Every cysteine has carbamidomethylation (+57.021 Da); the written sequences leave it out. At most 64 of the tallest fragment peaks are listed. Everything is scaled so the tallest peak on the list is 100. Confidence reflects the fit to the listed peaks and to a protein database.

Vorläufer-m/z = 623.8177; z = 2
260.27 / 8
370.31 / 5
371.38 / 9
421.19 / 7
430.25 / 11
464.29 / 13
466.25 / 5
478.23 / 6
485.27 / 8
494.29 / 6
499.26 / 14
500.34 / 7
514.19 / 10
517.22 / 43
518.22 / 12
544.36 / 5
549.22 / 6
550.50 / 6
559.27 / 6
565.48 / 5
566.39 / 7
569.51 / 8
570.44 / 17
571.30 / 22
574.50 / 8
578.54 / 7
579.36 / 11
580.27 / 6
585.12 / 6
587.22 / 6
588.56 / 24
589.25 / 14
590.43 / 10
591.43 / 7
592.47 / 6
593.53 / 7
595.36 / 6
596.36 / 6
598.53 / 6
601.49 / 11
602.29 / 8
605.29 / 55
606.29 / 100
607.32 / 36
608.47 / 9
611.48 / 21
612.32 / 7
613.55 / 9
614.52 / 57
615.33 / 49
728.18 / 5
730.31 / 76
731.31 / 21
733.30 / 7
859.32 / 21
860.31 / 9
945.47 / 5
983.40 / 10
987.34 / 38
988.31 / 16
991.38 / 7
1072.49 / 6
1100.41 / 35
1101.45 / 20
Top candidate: VREETDEQLK
How sure: 0.99
PTMs: none
Calculated mass: 1245.6201 Da
Error: +0.6 ppm
Cleavages seen: 6 of 9
Neutral mass: 1245.621 Da
Stretches of unproven order: V1-R2, T5-D6
Peak assignments:
m/z 260.27: y2
m/z 430.25: b7++
m/z 499.26: y4-H2O
m/z 500.34: y4-H2O 13C
m/z 514.19: b4
m/z 517.22: y4
m/z 518.22: y4 13C
m/z 587.22: a5
m/z 614.52: precursor-H2O++
m/z 730.31: b6
m/z 731.31: b6 13C
m/z 733.30: y6
m/z 859.32: b7
m/z 860.31: b7 13C
m/z 987.34: b8
m/z 988.31: b8 13C
m/z 991.38: y8
m/z 1072.49: a9
m/z 1100.41: b9
m/z 1101.45: b9 13C

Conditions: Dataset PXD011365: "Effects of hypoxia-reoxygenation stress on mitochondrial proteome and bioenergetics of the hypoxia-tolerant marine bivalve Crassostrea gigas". Sample organism: Magallana gigas. Sample conditions: material: gill mitochondria; extract: phosphoprotein-enriched mitochondrial proteins. Proteolytic enzyme: trypsin. Fragment m/z values are accurate only to about 0.5.